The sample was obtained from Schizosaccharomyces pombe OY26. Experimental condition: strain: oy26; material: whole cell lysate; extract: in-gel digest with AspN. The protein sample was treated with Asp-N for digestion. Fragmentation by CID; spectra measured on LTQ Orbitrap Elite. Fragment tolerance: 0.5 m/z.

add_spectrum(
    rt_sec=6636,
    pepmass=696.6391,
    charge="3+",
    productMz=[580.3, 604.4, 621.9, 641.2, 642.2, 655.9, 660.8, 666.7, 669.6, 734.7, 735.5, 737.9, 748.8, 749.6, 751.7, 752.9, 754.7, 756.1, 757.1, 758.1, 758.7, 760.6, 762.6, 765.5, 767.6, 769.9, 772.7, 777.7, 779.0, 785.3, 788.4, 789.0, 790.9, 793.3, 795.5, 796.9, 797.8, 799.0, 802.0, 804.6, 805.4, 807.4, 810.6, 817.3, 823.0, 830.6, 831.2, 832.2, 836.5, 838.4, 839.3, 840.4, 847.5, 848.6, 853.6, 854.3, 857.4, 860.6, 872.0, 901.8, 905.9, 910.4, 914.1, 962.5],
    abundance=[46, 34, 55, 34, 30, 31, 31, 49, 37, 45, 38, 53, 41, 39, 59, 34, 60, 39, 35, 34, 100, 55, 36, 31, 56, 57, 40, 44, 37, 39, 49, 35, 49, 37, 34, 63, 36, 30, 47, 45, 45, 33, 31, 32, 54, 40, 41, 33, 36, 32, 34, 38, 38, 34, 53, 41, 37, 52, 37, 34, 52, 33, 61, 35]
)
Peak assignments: 836.5 y7+
ID: DESLEC(cam)INQYMQEKGPF (confidence 85%); or something unlisted (confidence 15%)
Mods: carbamidomethylation on C6
Precursor error: -1.0 ppm
Matched intensity: 1%
Cleavages seen: 1 of 16
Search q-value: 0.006
From protein: Dihydrofolate reductase (dfr1, P36591)
Position in protein: 89-105
Protein's organism: Schizosaccharomyces pombe
Observed mass: 2086.895 Da
Residues the ladder does not order: D1-Y10, M11-F17